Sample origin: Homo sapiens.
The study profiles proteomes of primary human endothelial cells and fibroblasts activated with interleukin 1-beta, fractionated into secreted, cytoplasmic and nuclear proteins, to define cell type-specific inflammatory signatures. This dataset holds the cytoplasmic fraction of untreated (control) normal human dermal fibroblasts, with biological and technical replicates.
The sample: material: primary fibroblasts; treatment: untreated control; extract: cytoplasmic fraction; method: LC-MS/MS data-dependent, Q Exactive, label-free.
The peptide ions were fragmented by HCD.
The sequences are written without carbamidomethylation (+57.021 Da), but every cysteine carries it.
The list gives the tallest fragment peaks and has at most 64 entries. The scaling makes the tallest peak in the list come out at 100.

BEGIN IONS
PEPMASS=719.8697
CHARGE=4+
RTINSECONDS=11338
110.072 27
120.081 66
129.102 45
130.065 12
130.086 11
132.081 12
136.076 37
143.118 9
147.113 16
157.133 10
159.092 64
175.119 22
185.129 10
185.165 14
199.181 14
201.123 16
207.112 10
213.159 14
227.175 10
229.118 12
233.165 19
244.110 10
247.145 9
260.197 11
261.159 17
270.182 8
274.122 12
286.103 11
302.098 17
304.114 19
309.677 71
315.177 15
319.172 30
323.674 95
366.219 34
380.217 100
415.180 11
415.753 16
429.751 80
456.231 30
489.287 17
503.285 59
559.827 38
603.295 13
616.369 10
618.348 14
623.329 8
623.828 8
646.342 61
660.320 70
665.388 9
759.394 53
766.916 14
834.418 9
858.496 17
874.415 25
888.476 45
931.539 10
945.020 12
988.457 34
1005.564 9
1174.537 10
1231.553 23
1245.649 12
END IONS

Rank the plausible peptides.
ASRPPHLVFLLADDLGWNDVGFHGSR
Chance of being right: 99%

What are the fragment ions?
110.072 [Imm-H] | 120.081 [Imm-F] | 157.133 [LA-CO internal] | 159.092 [Imm-W] | 175.119 [y1] | 185.129 [LA internal] | 185.165 [LV-CO internal] | 199.181 [LL-CO internal] | 201.123 [DL-CO internal] | 213.159 [LV internal] | 227.175 [LL internal] | 229.118 [DL internal] | 233.165 [FL-CO internal] | 244.110 [GW internal] | 247.145 [VF internal] | 261.159 [FL internal] | 302.098 [ADD internal] | 315.177 [b3] | 319.172 [y3] | 323.674 [b6(2+)] | 380.217 [b7(2+)] | 415.180 [LADD internal] | 429.751 [b8(2+)] | 456.231 [y4] | 503.285 [b9(2+)] | 559.827 [b10(2+)] | 603.295 [y5] | 616.369 [b11(2+)] | 618.348 [a6] | 646.342 [b6] | 660.320 [y6] | 759.394 [y7] | 766.916 [b14(2+)] | 858.496 [b8] | 874.415 [y8] | 988.457 [y9] | 1005.564 [b9] | 1174.537 [y10] | 1231.553 [y11]